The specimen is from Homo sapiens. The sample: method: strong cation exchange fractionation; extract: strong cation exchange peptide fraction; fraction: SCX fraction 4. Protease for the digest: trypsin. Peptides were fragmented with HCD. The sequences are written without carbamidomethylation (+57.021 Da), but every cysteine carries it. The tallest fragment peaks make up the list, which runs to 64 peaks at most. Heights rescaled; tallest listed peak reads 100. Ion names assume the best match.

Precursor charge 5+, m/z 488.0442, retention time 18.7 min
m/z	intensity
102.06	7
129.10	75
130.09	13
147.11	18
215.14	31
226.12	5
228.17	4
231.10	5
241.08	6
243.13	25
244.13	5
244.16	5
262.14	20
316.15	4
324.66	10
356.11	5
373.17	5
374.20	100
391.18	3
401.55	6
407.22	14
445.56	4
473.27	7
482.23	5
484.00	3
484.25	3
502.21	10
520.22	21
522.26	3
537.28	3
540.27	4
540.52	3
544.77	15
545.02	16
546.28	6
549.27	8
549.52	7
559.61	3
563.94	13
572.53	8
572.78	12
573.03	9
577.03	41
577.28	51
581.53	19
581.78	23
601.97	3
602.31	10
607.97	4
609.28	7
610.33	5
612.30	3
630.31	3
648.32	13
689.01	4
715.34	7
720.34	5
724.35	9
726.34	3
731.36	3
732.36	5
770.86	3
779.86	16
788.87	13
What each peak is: {"immonium E": 102.06, "y1-H2O": 129.10, "y1-NH3": 130.09, "y1": 147.11, "a2": 215.14, "internal-VK": 228.17, "internal-ET": 231.10, "b2": 243.13, "y2-H2O": 244.13, "y2": 262.14, "y5-NH3(2+)": 316.15, "y5(2+)": 324.66, "y3-H2O": 373.17, "y6(2+)": 374.20, "y3": 391.18, "y10(3+)": 407.22, "y11(3+)": 445.56, "internal-DKKT": 473.27, "y8(2+)": 482.23, "y4-H2O": 502.21, "y4": 520.22, "y13(3+)": 522.26, "y9-H2O(2+)": 537.28, "y9(2+)": 546.28, "b14(3+)": 563.94, "y15(3+)": 607.97, "b10(2+)": 609.28, "y10(2+)": 610.33, "y5-H2O": 630.31, "y5": 648.32, "y17(3+)": 689.01, "y12(2+)": 732.36}
Best hit: IEEDKKETEDKKTDVKEEDK
Reliability: high
Other candidates: n/a
Mods: none | Theoretical neutral mass: 2435.1915 Da | Intensity explained: 58% | Bond coverage: 15 of 19 | Protein match: Histone deacetylase 2 (HDAC2, Q92769) | Protein positions: 447-466 | Species: Homo sapiens